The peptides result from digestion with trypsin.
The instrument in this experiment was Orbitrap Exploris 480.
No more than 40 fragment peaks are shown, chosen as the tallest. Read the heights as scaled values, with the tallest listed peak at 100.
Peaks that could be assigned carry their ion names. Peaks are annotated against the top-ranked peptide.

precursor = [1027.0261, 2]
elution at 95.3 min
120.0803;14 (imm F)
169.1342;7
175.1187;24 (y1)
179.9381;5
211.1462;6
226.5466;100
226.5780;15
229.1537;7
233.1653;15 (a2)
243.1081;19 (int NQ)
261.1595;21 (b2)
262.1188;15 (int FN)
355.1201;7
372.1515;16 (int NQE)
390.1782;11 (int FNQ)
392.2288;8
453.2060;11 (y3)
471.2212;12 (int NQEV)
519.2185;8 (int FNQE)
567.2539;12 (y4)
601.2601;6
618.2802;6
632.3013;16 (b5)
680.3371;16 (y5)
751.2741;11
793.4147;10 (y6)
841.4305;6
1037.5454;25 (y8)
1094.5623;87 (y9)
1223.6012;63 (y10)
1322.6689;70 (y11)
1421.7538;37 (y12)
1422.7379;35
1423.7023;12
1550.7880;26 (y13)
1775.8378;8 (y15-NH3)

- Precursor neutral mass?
  The value is 2052.038 Da, the product of (m/z − 1.00728) and 2.

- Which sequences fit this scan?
  IFNQEVVEGPFLLNYDR (99%)

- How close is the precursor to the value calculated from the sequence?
  theoretical_mz=1027.0231; error=+2.9 ppm.